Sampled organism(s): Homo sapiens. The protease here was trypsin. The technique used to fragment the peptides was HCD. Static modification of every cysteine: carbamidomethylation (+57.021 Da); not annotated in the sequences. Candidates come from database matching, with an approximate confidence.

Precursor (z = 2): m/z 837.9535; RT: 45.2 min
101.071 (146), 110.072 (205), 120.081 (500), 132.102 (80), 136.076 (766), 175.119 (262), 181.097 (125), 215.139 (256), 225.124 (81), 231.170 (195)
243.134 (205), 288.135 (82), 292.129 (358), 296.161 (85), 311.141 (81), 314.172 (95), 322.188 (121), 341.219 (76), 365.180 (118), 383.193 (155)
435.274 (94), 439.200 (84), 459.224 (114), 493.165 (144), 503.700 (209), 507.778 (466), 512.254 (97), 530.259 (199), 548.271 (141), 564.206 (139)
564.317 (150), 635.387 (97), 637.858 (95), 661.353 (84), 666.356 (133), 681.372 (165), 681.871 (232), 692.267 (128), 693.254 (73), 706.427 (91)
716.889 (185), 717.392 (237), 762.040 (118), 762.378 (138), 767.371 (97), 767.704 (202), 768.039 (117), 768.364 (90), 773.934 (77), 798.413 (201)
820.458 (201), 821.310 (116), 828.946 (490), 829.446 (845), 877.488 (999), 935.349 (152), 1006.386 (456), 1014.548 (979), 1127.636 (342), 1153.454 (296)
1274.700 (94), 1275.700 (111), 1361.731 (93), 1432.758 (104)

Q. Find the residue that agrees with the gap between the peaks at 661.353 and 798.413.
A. The match is histidine (H): gap 137.060, residue mass 137.059.

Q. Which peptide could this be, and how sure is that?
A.
#1 Q(deam)LASFLHGNASLLFR (prob. 0.99)

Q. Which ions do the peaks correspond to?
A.
  175.119 y1
  322.188 y2
  435.274 y3
  635.387 y5
  706.427 y6
  877.488 y8
  1014.548 y9
  507.778 y9 2+
  1127.636 y10
  564.317 y10 2+
  1274.700 y11
  637.858 y11 2+
  1361.731 y12
  681.372 y12 2+
  1432.758 y13
  716.889 y13 2+
  243.134 b2
  314.172 b3
  548.271 b5
  661.353 b6
  798.413 b7
  225.124 b2-H2O
  296.161 b3-H2O
  383.193 b4-H2O
  530.259 b5-H2O
  512.254 b10-NH3 2+
  215.139 a2
  828.946 p-H2O 2+
  829.446 p-NH3 2+
  110.072 immonium H
  120.081 immonium F
  681.871 y12 2+ isotope
  717.392 y13 2+ isotope
  1275.700 y11 isotope

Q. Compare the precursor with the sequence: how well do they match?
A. Computed m/z 837.9517, giving +2.1 ppm error.

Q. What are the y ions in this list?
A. y1, y2, y3, y5, y6, y8, y9, y10, y11, y12 and y13.